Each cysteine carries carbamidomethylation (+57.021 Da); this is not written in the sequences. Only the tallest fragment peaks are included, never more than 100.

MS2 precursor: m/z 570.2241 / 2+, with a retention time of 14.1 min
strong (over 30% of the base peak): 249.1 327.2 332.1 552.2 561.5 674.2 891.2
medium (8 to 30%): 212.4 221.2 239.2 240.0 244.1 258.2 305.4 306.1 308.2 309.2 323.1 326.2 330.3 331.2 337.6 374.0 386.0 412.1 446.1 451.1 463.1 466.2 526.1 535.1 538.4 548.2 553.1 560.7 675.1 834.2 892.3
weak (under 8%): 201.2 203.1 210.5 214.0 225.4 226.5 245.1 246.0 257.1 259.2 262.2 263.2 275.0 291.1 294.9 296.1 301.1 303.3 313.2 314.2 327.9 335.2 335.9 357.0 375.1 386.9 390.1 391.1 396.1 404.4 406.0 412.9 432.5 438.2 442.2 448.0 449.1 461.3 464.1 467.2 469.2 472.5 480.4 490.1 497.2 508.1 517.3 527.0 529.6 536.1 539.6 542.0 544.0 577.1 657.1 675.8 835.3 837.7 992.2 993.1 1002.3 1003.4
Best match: M[+15.9949]TGCPNGCAR
Estimated confidence: almost certain
Could also be: none
PTMs: oxidation on M1 | Chemical formula: C41H70N16O16S3 | Theoretical neutral mass: 1138.4318 Da | Precursor mass error: +1.6 ppm | Bonds covered: 6 of 9 | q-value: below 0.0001 | Protein match: Sulfite reductase [NADPH] hemoprotein beta-component (cysI, O32213) | Species: Bacillus subtilis | Residues whose order the peaks leave open: M1-T2, C8-R10
Fragment ions: y6+ at 674.2 | precursor-H2O++ at 561.5 | y8+ at 891.2 | b2+ at 249.1 | y6+ M+1 at 675.1 | y7+ at 834.2 | b4+ at 466.2 | y8+ M+1 at 892.3 | a2+ at 221.2 | y4-NH3+ or y8++ at 446.1 | y4+ at 463.1 | y6++ at 337.6 | y7+ M+1 at 835.3 | b4-H2O+ at 448.0 | y3+ at 406.0 | y6-NH3+ at 657.1 | y5+ at 577.1 | b4+ M+1 at 467.2 | y4+ M+1 at 464.1

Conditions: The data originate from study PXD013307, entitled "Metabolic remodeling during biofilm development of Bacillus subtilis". Origin (species): Bacillus subtilis subsp. subtilis NCIB 3610 = ATCC 6051 = DSM 10. The sample: strain: NCIB 3610; material: pellicle biofilm cells; time: 32 h. Proteins were digested with trypsin. Fragment ions were generated by HCD. The fragment scans are low resolution (about ±0.5 m/z).